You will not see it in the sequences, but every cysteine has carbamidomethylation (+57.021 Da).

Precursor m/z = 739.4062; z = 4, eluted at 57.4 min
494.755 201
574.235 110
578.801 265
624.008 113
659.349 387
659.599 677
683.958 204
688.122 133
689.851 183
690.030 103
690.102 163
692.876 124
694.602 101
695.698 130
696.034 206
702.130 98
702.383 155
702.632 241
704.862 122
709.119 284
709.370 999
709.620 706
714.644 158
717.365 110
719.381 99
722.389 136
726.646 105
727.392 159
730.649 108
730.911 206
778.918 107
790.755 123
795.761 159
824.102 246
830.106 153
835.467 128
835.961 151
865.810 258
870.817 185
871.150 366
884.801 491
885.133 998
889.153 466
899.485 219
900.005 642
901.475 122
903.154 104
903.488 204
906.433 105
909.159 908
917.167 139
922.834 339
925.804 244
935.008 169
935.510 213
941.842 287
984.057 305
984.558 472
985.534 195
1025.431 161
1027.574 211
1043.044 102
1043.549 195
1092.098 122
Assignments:
y17++ 900.005
y19++ 984.057
y20++ 1027.574
y21++ 1092.098
y25+++ 870.817
y26+++ 909.159
b6+ 659.349
b8+ 901.475
b9++ 494.755
b11++ 578.801
b25+++ 889.153
b26+++ 922.834
b27+++ 941.842
precursor+++ 985.534
y25+++ iso1 871.150
y19++ iso1 984.558
Putative peptide: TKDSRAIESPAPGIVARRSVYEPLATGL (good)
Modifications: none; Monoisotopic mass: 2953.5985 Da; Explained intensity: 34%; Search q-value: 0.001; From protein: ATP synthase subunit alpha, chloroplastic (atpA, P26526); Taxon: Chlamydomonas reinhardtii; Observed mass: 2953.596 Da; Order not fixed by the main ion series: T1-K2, S4-A6, P10-A11, P12-A25

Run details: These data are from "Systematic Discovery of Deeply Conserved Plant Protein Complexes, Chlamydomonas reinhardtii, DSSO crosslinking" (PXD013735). Sample source (organism): Chlamydomonas reinhardtii. Conditions of this sample: run type: fraction series; strain: UTEX 90; material: whole-cell native extract; treatment: DSSO crosslinking (0.5 mM, 1 hour); extract: size exclusion chromatography fraction of native extract; fraction: SEC fraction 6. The proteins underwent chymotrypsin digestion. Precursors were fragmented using CID; instrument: Orbitrap Fusion Lumos.